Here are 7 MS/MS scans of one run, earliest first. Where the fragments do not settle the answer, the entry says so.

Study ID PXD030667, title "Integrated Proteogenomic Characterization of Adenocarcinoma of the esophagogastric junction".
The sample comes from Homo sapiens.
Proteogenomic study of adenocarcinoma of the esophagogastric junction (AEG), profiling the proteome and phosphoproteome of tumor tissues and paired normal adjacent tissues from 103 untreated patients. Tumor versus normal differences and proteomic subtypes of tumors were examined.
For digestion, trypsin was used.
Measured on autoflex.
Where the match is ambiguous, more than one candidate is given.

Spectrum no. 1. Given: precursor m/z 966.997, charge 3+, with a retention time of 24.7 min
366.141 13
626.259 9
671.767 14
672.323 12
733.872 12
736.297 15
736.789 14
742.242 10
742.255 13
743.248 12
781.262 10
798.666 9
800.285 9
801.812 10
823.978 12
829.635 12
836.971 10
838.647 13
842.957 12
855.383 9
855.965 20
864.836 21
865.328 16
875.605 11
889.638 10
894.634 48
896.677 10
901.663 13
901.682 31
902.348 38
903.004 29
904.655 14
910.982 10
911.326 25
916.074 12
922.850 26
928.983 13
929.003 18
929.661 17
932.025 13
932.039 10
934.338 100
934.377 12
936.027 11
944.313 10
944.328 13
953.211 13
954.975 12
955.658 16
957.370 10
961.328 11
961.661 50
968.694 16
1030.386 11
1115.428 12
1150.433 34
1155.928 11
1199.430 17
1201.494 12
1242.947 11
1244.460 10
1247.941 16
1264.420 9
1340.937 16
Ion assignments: 672.323 [y5], 864.836 [y14(2+)], 1030.386 [y17(2+)], 1340.937 [y22(2+)], 957.370 [y16-NH3(2+)], 1115.428 [y19-H3PO4(2+)], 742.242 [b7-H3PO4], 1264.420 [b22-H3PO4(2+)], 934.338 [parent-H3PO4(3+)], 961.328 [parent-NH3(3+)]
Best match: AFGES(ph)S(ph)TESDEEEEEGC(cam)GHTHC(cam)VR
Certainty: 55%
Runners-up: AFGES(ph)ST(ph)ESDEEEEEGC(cam)GHTHC(cam)VR [25%]
Localization is not certain.

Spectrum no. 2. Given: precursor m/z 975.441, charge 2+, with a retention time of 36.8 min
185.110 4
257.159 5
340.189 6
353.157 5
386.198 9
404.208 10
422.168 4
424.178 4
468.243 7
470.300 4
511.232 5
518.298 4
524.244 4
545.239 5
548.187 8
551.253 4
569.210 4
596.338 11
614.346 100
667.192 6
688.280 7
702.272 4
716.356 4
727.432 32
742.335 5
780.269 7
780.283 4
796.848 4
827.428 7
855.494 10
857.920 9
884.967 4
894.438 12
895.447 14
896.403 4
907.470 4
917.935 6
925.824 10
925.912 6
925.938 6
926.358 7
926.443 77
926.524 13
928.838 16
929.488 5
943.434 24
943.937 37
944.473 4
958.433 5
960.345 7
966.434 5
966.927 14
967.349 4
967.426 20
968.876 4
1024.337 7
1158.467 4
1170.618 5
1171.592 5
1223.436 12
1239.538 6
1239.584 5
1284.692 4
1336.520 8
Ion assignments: 404.208 [y3], 614.346 [y5], 727.432 [y6], 855.494 [y7], 926.524 [y8], 1170.618 [y10], 353.157 [b3], 667.192 [b5], 780.269 [b6], 1024.337 [b8], 548.187 [b9(2+)], 1223.436 [b10], 1336.520 [b11], 257.159 [y2-H2O], 386.198 [y3-H2O], 596.338 [y5-H2O], 857.920 [y15-H3PO4(2+)], 569.210 [b5-H3PO4], 926.358 [b8-H3PO4], 960.345 [b8-CH4SO], 926.443 [parent-H3PO4(2+)], 943.434 [parent-CH4SO(2+)], 966.434 [parent-H2O(2+)], 966.927 [parent-NH3(2+)], 468.243 [int PLEQ], 943.937 [parent-CH4SO(2+) 13C], 967.426 [parent-NH3(2+) 13C]
Best match: HSQS(ph)M(ox)IEDAQLPLEQK
Certainty: 90%
Runners-up: HS(ph)QSM(ox)IEDAQLPLEQK [10%]
Localization is not certain.
Calculated mass: 1948.8602 Da | Backbone bonds with an ion: 8 of 15

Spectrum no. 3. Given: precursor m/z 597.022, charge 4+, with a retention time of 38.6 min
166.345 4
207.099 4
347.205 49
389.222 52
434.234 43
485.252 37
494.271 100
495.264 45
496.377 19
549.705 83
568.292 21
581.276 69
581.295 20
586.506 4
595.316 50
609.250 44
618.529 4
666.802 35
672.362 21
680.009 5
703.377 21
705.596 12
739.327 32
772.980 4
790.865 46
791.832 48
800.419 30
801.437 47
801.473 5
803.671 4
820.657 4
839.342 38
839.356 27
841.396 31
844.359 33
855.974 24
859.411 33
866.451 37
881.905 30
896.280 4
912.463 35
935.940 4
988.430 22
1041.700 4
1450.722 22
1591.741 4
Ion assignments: 347.205 [y3], 595.316 [y5], 494.271 [b5], 581.295 [b6], 839.356 [b16(2+)]
Best match: LVHSGSGC(cam)RS(ph)PSLGSDLTFATR
Certainty: 30%
Runners-up: LVHSGSGC(cam)RSPS(ph)LGSDLTFATR [10%]; LVHSGSGC(cam)RSPSLGS(ph)DLTFATR [10%]
Localization is not certain.

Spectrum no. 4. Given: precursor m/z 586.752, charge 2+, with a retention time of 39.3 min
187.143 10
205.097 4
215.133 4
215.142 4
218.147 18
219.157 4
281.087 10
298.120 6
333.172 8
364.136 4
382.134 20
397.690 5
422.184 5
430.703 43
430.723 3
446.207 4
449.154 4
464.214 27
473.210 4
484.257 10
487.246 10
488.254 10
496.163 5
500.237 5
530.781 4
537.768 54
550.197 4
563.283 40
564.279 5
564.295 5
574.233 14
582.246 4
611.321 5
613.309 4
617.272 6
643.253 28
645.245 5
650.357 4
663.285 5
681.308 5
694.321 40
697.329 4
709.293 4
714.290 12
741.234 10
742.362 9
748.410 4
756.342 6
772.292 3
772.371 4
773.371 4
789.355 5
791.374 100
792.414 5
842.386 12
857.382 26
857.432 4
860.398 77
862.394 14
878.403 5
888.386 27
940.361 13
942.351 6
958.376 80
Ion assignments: 218.147 [y2], 333.172 [y3], 464.214 [y4], 563.283 [y5], 694.321 [y6], 791.374 [y7], 958.376 [y8], 382.134 [b3], 709.293 [b6], 446.207 [y4-H2O], 773.371 [y7-H2O], 860.398 [y8-H3PO4], 940.361 [y8-H2O], 430.703 [y8-H3PO4(2+)], 487.246 [y9-H3PO4(2+)], 611.321 [b6-H3PO4], 742.362 [b7-H3PO4], 857.382 [b8-H3PO4], 187.143 [a2], 537.768 [parent-H3PO4(2+)], 281.087 [int IS(ph)], 574.233 [int PMVMD]
Best match: TIS(ph)PMVMDAK
Certainty: 99%
Calculated mass: 1171.5018 Da | Backbone bonds with an ion: 7 of 9

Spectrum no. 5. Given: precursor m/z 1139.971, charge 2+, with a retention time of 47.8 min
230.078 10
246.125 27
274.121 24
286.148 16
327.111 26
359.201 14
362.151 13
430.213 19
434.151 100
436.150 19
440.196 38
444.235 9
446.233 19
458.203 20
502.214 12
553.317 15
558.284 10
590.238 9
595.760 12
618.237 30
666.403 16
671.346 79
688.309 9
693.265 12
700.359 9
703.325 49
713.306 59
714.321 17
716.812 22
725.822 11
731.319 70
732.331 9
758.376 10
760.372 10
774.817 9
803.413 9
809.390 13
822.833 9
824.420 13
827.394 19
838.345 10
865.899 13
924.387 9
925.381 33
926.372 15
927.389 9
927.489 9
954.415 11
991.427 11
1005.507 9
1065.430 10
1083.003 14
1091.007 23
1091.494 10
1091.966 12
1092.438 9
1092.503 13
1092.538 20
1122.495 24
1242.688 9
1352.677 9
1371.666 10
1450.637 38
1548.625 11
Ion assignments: 359.201 [y3], 446.233 [y4], 671.346 [y6], 838.345 [y7], 925.381 [y8], 1548.625 [y13], 774.817 [y13(2+)], 274.121 [b2], 434.151 [b3], 618.237 [b5], 731.319 [b6], 991.427 [b8], 827.394 [y8-H3PO4], 595.760 [y11-H3PO4(2+)], 1450.637 [y13-H3PO4], 725.822 [y13-H3PO4(2+)], 822.833 [y14-NH3(2+)], 954.415 [y17-H3PO4(2+)], 713.306 [b6-H2O], 246.125 [a2], 590.238 [a5], 703.325 [a6], 458.203 [int IC(cam)PS]
Best match: C(cam)IC(cam)PSLPYS(ph)PVSS(ph)PQSSPR
Certainty: 70%
Runners-up: C(cam)IC(cam)PSLPYS(ph)PVS(ph)SPQSSPR [25%]
Localization is not certain.

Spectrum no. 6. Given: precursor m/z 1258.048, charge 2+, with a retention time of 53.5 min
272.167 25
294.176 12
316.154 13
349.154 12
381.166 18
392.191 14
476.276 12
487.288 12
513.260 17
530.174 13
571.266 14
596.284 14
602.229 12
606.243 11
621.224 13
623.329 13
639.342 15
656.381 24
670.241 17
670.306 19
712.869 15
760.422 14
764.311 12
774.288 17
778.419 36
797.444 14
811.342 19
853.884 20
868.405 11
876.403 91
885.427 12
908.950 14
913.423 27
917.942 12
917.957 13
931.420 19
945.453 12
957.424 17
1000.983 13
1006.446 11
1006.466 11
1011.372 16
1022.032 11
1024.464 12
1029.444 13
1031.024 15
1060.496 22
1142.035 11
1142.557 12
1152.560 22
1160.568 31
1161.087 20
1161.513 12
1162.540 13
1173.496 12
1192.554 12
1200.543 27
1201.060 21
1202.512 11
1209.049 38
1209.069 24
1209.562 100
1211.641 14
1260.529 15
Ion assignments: 272.167 [y2], 876.403 [y7], 957.424 [y16(2+)], 913.423 [b9], 778.419 [y7-H3PO4], 885.427 [a9], 1209.069 [parent-H3PO4(2+)]
Best match: GSDIDNPTLTVMDIS(ph)PPSRS(ph)PR
Certainty: 50%

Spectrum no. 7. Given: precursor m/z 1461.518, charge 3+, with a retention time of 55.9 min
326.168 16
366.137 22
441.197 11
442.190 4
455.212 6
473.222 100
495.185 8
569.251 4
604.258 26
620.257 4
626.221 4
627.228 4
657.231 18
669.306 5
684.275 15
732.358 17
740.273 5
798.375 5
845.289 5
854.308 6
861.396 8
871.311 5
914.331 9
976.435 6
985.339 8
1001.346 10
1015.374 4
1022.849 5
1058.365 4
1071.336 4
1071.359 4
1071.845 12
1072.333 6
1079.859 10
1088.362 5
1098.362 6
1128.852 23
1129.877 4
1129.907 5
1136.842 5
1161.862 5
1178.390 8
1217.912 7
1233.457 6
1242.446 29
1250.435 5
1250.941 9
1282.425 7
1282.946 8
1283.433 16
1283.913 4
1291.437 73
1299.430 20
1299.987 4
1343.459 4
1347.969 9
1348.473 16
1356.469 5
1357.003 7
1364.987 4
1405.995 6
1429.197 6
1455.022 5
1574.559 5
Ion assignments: 473.222 [y4], 604.258 [y5], 732.358 [y6], 861.396 [y7], 976.435 [y8], 1071.336 [y18(2+)], 1128.852 [y19(2+)], 1178.390 [y20(2+)], 1291.437 [y22(2+)], 1347.969 [y23(2+)], 1455.022 [y25(2+)], 495.185 [b4], 626.221 [b5], 740.273 [b6], 854.308 [b7], 1001.346 [b8], 1058.365 [b9], 455.212 [y4-H2O], 1356.469 [y11-NH3], 1079.859 [y19-H3PO4(2+)], 1242.446 [y22-H3PO4(2+)], 1282.425 [y22-H2O(2+)], 1282.946 [y22-NH3(2+)], 1098.362 [b10-NH3], 326.168 [int DLP], 441.197 [int PEVD], 569.251 [int PEVDGA], 1348.473 [y23(2+) 13C]
Best match: FSEMMNNM(ox)GGDEDVDLPEVDGADDDS(ph)QDS(ph)DDEKMPDLE
Certainty: 90%
Calculated mass: 4381.5253 Da | Backbone bonds with an ion: 17 of 37